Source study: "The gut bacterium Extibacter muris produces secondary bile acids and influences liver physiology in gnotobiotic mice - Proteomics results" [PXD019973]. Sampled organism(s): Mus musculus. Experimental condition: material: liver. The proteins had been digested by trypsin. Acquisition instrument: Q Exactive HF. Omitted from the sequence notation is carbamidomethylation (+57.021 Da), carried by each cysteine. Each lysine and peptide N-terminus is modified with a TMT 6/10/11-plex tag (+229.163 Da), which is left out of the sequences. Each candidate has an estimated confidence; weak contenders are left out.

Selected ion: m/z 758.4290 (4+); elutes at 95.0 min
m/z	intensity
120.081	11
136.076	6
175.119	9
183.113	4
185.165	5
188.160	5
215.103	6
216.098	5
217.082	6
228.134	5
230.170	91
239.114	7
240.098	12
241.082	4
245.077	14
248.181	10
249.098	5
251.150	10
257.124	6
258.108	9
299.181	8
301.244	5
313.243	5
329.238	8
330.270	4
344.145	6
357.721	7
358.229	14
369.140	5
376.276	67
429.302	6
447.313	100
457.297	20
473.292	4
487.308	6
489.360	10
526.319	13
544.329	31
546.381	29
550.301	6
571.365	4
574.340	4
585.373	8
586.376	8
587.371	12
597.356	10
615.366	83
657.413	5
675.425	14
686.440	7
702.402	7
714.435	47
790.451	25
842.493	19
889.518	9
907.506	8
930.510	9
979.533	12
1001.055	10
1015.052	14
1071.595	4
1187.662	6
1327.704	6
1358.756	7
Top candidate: GAVSAVQQELDKESGALVDEVAK
Chance of being right: 0.99
Mods: only the fixed ones | Molecular formula: C123[13C]12H227N30[15N]3O44 | Mass error: +0.5 ppm | Share of listed intensity explained: 80% | Cleavages seen: 16 of 22 | Protein: Methionine aminopeptidase 2 (Metap2, O08663) | Residues: 47-69 | Taxon: Mus musculus | Precursor neutral mass: 3029.687 Da
Peak annotations:
VD internal	215.103
SGA internal	216.098
ES internal	217.082
VQ internal	228.134
intact tag	230.170
QE-H2O internal	240.098
DE internal	245.077
QQ internal	257.124
QE internal	258.108
VDE internal	344.145
b2	358.229
y1	376.276
a3	429.302
y2	447.313
b3	457.297
DK internal	473.292
KE internal	487.308
b4-H2O	526.319
b4	544.329
y3	546.381
KES internal	574.340
LDK internal	586.376
a5	587.371
b5-H2O	597.356
b5	615.366
y4-H2O	657.413
y4	675.425
a6	686.440
b6	714.435
y5	790.451
b7	842.493
y6	889.518
b13++	907.506
b15++	979.533
b16++	1015.052
b17++	1071.595
b11	1327.704